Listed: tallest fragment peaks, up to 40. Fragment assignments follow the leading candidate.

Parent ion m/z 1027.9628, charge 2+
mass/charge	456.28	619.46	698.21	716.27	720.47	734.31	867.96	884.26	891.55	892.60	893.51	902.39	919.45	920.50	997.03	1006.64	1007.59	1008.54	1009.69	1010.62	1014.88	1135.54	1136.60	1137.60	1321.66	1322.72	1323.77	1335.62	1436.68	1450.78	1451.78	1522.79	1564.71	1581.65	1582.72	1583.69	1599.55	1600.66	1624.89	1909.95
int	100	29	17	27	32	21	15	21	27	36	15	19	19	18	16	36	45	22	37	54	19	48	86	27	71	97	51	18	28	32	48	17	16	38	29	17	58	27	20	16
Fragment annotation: 456.28: y_4+ | 619.46: y_5+ | 720.47: y_6+ | 891.55: y_8+ | 1006.64: y_9+ | 1135.54: y_10+ | 1321.66: y_11+ | 1450.78: y_12+ | 734.31: b_7+ | 1335.62: b_12+ | 1436.68: b_13+ | 1599.55: b_14+ | 716.27: b_7-H2O+ | 902.39: b_8-H2O+ | 1581.65: b_14-H2O+ | 1600.66: b_14+ iso1
Top hit: TSN[Deamidated]ETAEWEDGNTYPVIK
Confidence in the match: about even, 45%
Other contenders: TSNETAEWEDGN[Deamidated]TYPVIK [less likely, 25%]; none of these [less likely, 30%]

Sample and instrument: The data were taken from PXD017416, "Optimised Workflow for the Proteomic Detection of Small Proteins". In terms of species, the sample is from Bacillus subtilis subsp. subtilis str. 168. Recorded for this sample: strain: 168 trp+; material: cells (intracellular proteins); extract: Lys-C digest; method: LTQ Orbitrap Elite, CID. Fragmentation | CID. Fragments were measured at unit resolution, so match them within 0.5 m/z.